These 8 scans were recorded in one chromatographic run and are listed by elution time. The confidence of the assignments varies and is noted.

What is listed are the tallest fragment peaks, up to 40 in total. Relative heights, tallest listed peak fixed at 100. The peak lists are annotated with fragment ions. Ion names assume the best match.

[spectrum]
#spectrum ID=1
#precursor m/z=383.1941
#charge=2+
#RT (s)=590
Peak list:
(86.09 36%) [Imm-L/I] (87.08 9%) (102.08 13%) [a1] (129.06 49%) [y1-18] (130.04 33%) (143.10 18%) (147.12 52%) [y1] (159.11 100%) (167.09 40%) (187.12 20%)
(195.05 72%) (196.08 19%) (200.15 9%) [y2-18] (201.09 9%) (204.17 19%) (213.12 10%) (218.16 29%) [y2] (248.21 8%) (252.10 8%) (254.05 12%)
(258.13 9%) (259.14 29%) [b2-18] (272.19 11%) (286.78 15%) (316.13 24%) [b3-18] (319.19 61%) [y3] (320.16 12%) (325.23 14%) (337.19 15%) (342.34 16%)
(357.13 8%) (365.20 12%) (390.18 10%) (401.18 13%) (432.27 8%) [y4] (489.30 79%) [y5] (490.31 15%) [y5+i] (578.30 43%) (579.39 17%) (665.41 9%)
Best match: EM[+15.9949]GITAK (prob. 0.98)
Formula: C31H56N8O12S; From protein: Uncharacterized protein (Ccel_3336, B8I1J0); Residues: 222-228; Order not shown by the fragments: E1-M2

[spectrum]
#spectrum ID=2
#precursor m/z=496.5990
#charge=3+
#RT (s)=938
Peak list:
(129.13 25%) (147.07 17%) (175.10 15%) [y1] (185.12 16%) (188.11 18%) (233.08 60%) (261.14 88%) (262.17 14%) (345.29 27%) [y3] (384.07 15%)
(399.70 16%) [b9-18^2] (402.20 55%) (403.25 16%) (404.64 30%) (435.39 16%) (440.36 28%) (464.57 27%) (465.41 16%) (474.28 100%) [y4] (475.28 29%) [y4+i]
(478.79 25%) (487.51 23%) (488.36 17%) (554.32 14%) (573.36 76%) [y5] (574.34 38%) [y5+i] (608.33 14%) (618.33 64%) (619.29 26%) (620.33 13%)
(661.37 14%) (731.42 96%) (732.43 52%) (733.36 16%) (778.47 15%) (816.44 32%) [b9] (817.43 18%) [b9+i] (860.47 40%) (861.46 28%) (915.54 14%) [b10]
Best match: TKGEAGTGNVVEAVR (prob. 0.90)
Formula: C61H106N20O23; Order not shown by the fragments: T1-N9, A13-V14

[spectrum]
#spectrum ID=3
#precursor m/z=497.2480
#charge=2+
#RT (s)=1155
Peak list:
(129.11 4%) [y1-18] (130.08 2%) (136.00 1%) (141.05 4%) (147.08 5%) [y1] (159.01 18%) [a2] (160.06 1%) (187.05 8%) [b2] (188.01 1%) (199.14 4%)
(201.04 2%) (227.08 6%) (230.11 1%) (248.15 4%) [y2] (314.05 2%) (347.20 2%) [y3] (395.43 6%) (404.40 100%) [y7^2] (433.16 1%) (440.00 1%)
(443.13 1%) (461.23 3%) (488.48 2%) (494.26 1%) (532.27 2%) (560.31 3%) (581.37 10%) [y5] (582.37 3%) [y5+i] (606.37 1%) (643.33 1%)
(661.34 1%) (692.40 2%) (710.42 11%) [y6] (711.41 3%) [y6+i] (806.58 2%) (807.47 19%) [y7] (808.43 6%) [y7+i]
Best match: DAPESFVTK (prob. 0.99)
Formula: C44H68N10O16; From protein: Pyruvate:ferredoxin oxidoreductase (Ccel_1164, B8I021); Residues: 716-724; Order not shown by the fragments: D1-A2, S5-F6

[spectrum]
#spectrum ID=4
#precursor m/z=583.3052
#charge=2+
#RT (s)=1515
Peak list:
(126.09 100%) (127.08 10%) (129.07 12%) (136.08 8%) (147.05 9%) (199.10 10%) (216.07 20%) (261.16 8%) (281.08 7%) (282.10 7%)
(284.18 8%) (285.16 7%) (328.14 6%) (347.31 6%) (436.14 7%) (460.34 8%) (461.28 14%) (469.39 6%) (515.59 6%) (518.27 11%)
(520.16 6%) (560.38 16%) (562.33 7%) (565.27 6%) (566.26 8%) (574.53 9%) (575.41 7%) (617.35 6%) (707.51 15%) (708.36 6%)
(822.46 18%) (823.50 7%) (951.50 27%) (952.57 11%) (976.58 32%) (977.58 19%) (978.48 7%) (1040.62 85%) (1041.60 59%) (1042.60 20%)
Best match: unknown

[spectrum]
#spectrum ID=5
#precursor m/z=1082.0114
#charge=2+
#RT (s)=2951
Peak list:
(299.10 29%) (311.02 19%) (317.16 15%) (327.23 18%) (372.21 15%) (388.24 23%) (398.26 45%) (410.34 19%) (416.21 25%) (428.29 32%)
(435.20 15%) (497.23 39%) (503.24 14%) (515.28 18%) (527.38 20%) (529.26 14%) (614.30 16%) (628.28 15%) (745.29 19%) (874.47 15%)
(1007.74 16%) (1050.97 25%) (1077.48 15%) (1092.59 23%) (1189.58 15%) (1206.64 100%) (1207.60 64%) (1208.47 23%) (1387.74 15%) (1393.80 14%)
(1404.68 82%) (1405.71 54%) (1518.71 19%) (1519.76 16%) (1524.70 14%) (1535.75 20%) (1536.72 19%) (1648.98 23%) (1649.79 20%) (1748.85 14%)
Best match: no reliable match

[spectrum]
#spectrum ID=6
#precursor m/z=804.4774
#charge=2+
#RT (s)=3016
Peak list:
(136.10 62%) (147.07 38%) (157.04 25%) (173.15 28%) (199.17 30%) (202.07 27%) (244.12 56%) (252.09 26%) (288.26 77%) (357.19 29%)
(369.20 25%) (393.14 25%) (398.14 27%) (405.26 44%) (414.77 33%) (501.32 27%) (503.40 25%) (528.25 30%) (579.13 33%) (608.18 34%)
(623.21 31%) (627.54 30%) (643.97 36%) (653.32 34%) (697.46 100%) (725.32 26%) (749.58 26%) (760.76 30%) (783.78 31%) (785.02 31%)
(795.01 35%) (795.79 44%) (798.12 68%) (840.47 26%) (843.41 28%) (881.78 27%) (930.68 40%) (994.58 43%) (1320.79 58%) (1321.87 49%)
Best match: unidentified

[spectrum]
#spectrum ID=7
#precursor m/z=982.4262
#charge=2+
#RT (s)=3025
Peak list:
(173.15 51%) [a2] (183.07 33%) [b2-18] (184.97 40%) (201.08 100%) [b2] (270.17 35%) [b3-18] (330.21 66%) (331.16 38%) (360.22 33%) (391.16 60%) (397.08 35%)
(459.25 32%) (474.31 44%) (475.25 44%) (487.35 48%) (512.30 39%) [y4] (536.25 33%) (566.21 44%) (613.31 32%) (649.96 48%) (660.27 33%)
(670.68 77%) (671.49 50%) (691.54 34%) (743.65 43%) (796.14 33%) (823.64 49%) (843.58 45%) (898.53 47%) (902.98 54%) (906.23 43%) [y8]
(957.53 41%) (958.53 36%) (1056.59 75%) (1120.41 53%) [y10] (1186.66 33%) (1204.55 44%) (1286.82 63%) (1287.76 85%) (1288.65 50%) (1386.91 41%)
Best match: ISSFDFFVDYSGSM[+15.9949]AM[+15.9949]K (prob. 0.80)

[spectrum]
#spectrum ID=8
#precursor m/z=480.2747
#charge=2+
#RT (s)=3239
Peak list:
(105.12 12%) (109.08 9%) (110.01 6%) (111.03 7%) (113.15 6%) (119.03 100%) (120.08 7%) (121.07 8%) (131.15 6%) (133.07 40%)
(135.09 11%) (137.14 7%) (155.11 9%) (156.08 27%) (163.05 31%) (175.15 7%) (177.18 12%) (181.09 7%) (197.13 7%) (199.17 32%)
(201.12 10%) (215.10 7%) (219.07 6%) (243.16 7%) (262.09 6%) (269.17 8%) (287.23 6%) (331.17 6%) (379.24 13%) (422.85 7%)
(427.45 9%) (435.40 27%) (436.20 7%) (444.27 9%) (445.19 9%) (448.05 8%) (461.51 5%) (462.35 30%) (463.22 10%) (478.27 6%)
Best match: unassigned

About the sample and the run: The peptides result from digestion with trypsin. MS/MS on LTQ Orbitrap Elite, fragmentation by HCD. Fragment m/z values are accurate only to about 0.5.